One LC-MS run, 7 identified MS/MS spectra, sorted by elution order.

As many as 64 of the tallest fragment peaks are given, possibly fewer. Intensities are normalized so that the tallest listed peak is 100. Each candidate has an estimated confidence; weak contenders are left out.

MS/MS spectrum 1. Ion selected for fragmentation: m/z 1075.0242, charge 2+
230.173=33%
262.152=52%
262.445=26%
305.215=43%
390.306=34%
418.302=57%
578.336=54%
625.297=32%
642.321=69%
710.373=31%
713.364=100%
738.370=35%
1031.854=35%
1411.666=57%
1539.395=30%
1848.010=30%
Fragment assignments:
- 262.15: y2
- 305.22: cleaved tag
- 390.31: a1
- 418.30: b1
- 578.34: b2
- 625.30: y6-NH3
- 642.32: y6
- 710.37: a3
- 713.36: y7
- 738.37: b3
- 1411.67: y14
First choice: [TMTpro]-LC[Carbamidomethyl]C[Carbamidomethyl]PATATQEAPGPESR
Confidence: very likely, 90%
Modifications: a TMTpro tag on the N-terminus, carbamidomethylation on C2 and carbamidomethylation on C3 | Intensity explained: 79% | Bonds covered: 6 of 16 | Measured neutral mass: 2148.034 Da

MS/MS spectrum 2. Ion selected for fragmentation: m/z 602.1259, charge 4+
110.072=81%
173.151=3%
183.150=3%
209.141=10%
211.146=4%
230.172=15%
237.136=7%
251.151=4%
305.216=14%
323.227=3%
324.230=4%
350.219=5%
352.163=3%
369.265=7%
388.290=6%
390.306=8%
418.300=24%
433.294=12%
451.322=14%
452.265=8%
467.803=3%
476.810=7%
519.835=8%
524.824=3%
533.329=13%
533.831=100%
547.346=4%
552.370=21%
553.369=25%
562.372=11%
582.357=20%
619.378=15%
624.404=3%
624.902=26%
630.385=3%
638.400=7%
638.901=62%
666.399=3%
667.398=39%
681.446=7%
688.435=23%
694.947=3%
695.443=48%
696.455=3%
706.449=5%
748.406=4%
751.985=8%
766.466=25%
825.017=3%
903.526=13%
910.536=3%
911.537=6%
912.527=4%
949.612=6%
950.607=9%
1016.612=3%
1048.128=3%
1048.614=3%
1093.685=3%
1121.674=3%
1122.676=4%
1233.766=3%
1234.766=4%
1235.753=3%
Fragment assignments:
- 110.07: immonium H
- 183.15: internal PL-CO
- 209.14: internal HV-CO
- 211.15: internal PL
- 237.14: internal HV
- 251.15: internal IH
- 305.22: cleaved tag
- 324.23: internal PLL
- 350.22: internal IHV
- 352.16: internal HVD
- 369.27: b1 2+
- 433.29: b2 2+
- 451.32: y1
- 452.27: y5 2+
- 467.80: b3-H2O 2+
- 476.81: b3 2+
- 524.82: b4-H2O 2+
- 533.83: b4 2+
- 547.35: b9 3+
- 552.37: y2
- 582.36: b5 2+
- 630.39: b6-NH3 2+
- 638.90: b6 2+
- 667.40: y3
- 695.44: b7 2+
- 751.99: b8 2+
- 766.47: y4
- 903.53: y5
- 1016.61: y6
First choice: [TMTpro]-K[TMTpro]QSNPLLIHVDTK[TMTpro]
Confidence: near certain, 99%
Modifications: a TMTpro tag on the N-terminus, a TMTpro tag on K1 and a TMTpro tag on K13 | Intensity explained: 66% | Bonds covered: 12 of 12 | Measured neutral mass: 2404.474 Da

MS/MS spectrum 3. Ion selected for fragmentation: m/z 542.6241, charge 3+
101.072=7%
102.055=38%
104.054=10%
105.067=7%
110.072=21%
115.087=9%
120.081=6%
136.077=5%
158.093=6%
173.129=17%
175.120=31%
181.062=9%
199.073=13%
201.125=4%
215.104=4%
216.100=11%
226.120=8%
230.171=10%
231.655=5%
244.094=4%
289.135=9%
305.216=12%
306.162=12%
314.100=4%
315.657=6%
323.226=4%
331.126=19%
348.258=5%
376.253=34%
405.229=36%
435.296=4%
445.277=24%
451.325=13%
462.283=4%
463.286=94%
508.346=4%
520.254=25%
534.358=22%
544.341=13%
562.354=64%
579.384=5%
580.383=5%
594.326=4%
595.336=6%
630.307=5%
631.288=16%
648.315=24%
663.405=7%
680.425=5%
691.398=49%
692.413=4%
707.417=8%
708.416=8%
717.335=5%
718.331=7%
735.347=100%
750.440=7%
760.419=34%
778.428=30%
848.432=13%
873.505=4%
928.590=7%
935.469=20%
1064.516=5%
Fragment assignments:
- 101.07: immonium Q
- 102.06: immonium E
- 104.05: immonium M
- 158.09: y1-NH3
- 173.13: internal SL-CO
- 175.12: y1
- 201.13: internal SL
- 215.10: internal DV
- 216.10: internal SQ
- 244.09: internal QD
- 289.14: y2-NH3
- 305.22: cleaved tag
- 306.16: y2
- 315.66: y5-H2O 2+
- 331.13: internal SQD
- 348.26: a1
- 376.25: b1
- 405.23: y3
- 445.28: b2-H2O
- 463.29: b2
- 520.25: y4
- 534.36: a3
- 544.34: b3-H2O
- 562.35: b3
- 630.31: y5-H2O
- 631.29: y5-NH3
- 648.32: y5
- 663.41: a4
- 691.40: b4
- 717.34: y6-H2O
- 735.35: y6
- 750.44: a5
- 760.42: b5-H2O
- 778.43: b5
- 848.43: y7
- 873.51: b6-H2O
- 935.47: y8
- 1064.52: y9
First choice: [TMTpro]-ASVESLSQDVMR
Confidence: near certain, 99%
Modifications: a TMTpro tag on the N-terminus | Intensity explained: 82% | Bonds covered: 11 of 11 | Measured neutral mass: 1624.850 Da

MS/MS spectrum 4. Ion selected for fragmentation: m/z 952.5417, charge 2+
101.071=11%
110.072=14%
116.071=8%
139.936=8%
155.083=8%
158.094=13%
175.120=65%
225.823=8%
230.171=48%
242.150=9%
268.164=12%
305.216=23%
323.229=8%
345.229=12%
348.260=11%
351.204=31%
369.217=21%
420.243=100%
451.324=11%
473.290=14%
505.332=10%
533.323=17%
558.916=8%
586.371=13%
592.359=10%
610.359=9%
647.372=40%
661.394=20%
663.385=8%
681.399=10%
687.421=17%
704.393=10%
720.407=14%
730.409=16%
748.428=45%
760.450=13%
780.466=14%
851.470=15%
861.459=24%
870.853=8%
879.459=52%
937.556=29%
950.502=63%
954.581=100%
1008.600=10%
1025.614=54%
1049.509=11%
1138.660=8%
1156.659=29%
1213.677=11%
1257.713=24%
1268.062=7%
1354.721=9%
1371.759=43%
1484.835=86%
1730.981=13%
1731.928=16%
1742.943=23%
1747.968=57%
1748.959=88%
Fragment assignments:
- 101.07: immonium Q
- 155.08: internal PG
- 158.09: y1-NH3
- 175.12: y1
- 242.15: internal IQ
- 305.22: cleaved tag
- 345.23: y3
- 369.22: internal PGLT
- 420.24: b1
- 473.29: y4
- 505.33: a2
- 533.32: b2
- 586.37: y5
- 610.36: internal PGLTIQ
- 647.37: b3
- 687.42: y6
- 730.41: b4-H2O
- 748.43: b4
- 851.47: a5
- 861.46: b5-H2O
- 879.46: b5
- 937.56: y9-NH3
- 950.50: b6
- 954.58: y9
- 1008.60: y10-NH3
- 1025.61: y10
- 1138.66: y11-H2O
- 1156.66: y11
- 1257.71: y12
- 1354.72: y13-NH3
- 1371.76: y13
- 1484.84: y14
First choice: [TMTpro]-DLNTMAPGLTIQAVR
Confidence: near certain, 99%
Modifications: a TMTpro tag on the N-terminus | Intensity explained: 67% | Bonds covered: 11 of 14 | Measured neutral mass: 1903.069 Da

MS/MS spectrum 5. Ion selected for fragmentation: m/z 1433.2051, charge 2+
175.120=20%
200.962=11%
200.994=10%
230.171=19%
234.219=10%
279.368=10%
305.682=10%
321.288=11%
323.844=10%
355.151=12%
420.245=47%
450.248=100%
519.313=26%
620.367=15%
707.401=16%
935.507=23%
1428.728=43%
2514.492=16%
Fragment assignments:
- 175.12: y1
- 420.25: b1
- 450.25: y4
- 519.31: b2
- 620.37: b3
- 707.40: b4
- 935.51: b6
- 1428.73: y14
First choice: [TMTpro]-DVTSLDWNSDGTLLATGSYDGFAR
Confidence: very likely, 90%
Modifications: a TMTpro tag on the N-terminus | Intensity explained: 71% | Bonds covered: 8 of 23 | Measured neutral mass: 2864.396 Da

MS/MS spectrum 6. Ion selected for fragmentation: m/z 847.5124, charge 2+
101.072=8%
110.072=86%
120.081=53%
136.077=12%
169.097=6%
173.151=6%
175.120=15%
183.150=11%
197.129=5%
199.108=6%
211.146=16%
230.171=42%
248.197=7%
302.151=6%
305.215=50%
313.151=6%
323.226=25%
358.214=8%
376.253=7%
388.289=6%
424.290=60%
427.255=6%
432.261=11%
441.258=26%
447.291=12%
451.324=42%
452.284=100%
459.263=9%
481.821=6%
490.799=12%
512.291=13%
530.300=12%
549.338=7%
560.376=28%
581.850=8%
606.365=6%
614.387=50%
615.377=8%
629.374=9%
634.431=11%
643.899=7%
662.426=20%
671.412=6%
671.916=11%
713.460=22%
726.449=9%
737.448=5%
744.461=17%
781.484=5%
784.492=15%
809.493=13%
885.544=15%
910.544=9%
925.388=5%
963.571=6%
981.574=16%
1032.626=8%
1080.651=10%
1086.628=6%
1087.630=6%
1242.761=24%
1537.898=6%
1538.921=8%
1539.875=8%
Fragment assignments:
- 120.08: immonium F
- 136.08: immonium Y
- 183.15: internal PL-CO
- 211.15: internal PL
- 305.22: cleaved tag
- 358.21: internal PLF
- 424.29: a1
- 451.32: y1
- 452.28: b1
- 459.26: internal PLFT
- 530.30: internal PLFTA
- 549.34: b2
- 614.39: y2
- 629.37: internal PLFTAV
- 634.43: a3
- 662.43: b3
- 713.46: y3
- 784.49: y4
- 809.49: b4
- 885.54: y5
- 910.54: b5
- 963.57: b6-H2O
- 981.57: b6
- 1032.63: y6
- 1080.65: b7
- 1242.76: y8
First choice: [TMTpro]-FPLFTAVYK[TMTpro]
Confidence: near certain, 99%
Modifications: a TMTpro tag on the N-terminus and a TMTpro tag on K9 | Intensity explained: 57% | Bonds covered: 8 of 8 | Measured neutral mass: 1693.010 Da

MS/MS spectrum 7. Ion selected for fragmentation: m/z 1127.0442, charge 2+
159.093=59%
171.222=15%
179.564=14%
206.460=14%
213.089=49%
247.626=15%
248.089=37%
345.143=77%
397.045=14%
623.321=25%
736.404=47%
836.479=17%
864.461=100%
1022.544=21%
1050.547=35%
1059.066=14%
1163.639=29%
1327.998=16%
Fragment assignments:
- 159.09: immonium W
- 213.09: internal PD
- 248.09: y2
- 345.14: y3
- 623.32: b3
- 736.40: b4
- 864.46: b5
- 1022.54: a6
- 1050.55: b6
- 1163.64: b7
First choice: [TMTpro]-ASC[Carbamidomethyl]LQWLSEWTLEPDN
Confidence: very likely, 90%
Modifications: a TMTpro tag on the N-terminus and carbamidomethylation on C3 | Intensity explained: 80% | Bonds covered: 7 of 15 | Measured neutral mass: 2252.074 Da

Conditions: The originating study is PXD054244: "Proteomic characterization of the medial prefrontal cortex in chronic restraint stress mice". The sample originates from Mus musculus. The proteins were cleaved with trypsin. Acquisition instrument: Orbitrap Fusion Lumos.